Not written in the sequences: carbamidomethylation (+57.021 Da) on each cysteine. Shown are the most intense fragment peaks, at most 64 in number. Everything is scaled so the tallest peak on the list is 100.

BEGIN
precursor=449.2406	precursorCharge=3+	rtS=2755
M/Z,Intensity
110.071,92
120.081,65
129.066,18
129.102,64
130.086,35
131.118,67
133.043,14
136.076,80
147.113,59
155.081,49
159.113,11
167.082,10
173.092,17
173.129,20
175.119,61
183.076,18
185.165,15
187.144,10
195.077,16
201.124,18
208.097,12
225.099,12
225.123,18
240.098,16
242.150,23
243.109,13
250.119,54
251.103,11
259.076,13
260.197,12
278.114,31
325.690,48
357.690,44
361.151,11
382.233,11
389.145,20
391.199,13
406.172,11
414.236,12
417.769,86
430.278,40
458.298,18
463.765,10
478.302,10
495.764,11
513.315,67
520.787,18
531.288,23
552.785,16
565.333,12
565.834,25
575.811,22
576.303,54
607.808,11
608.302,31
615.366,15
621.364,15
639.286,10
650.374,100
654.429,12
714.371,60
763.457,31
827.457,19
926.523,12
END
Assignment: LQNYIHM[Oxidation]GVVR
Probability: 0.99
Could also be: -
Calculated mass: 1344.6972 Da | Error: +2.0 ppm | Explained intensity: 45% | Backbone bonds with an ion: 6 of 10 | Measured neutral mass: 1344.700 Da | Order not fixed by the main ion series: L1-Q2, H6-M7, G8-V10
Fragment matches: 650.374: y_6-64, 110.071: immonium H, 136.076: immonium Y, 513.315: y_5-64, 175.119: y_1, 714.371: y_6, 325.690: y_6-64^2, 357.690: y_6^2, 430.278: y_4, 608.302: y_10-17^2, 763.457: y_7-64, 242.150: b_2, 827.457: y_7, 225.123: b_2-17, 520.787: y_9-64^2, 552.785: y_9^2, 391.199: NYI internal, 414.236: y_7^2, 926.523: y_8-64, 495.764: y_8^2, 382.233: y_7-64^2, 406.172: QNY internal, 463.765: y_8-64^2

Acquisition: The sample analysed here came from Dehalobacter restrictus. Cell-free extracts and soluble and membrane fractions from cultures grown on H2 with tetrachloroethene were analysed by discovery shotgun proteomics. These runs guided peptide selection for a targeted, heavy-peptide quantification. Cleavage enzyme: trypsin. Which instrument and fragmentation? Orbitrap Exploris 480 and HCD.